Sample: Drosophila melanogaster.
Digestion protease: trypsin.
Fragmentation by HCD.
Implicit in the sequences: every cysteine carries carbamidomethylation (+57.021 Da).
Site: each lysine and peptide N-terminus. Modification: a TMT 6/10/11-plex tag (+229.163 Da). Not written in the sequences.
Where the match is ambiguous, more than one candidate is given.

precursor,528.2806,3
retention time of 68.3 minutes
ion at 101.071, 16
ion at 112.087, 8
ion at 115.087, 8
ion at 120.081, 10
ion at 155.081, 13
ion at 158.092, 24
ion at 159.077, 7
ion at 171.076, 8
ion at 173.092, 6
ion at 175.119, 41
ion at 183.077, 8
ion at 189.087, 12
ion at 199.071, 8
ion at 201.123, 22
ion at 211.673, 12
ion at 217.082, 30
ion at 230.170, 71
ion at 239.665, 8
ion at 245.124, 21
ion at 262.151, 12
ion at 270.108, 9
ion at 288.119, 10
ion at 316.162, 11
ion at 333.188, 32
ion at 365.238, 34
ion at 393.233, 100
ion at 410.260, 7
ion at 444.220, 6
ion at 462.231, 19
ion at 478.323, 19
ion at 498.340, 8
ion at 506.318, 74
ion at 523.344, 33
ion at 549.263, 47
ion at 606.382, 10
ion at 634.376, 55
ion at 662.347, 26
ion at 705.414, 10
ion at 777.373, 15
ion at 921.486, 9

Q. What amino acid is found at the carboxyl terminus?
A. Arginine (R)

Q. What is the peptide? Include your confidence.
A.
1. YIQATDLSEASR, 99%

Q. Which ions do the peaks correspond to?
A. 175.119 = y1+ +R, 262.151 = y2+ +S, 333.188 = y3+ +A, 462.231 = y4+ +E, 549.263 = y5+ +S, 662.347 = y6+ +L, 777.373 = y7+ +D, 393.233 = b1+ +Y, 506.318 = b2+ +I, 634.376 = b3+ +Q, 705.414 = b4+ +A, 921.486 = b6+ +TD, 158.092 = y1-NH3+, 245.124 = y2-NH3+, 316.162 = y3-NH3+, 444.220 = y4-H2O+, 365.238 = a1+, 478.323 = a2+, 606.382 = a3+, 155.081 = internal AT-H2O, 159.077 = internal AS, 173.092 = internal AT, 189.087 = internal TD-CO, 199.071 = internal TD-H2O, 201.123 = internal LS, 217.082 = internal TD, 270.108 = internal ATD-H2O, 288.119 = internal ATD, 101.071 = immonium Q, 112.087 = immonium R-NH3, 230.170 = intact tag

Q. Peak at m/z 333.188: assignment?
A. Peak m/z 333.188 -> y3+: the last 3 residues (ASR), charge 1+.

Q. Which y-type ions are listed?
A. y1, y2, y3, y4, y5, y6 and y7.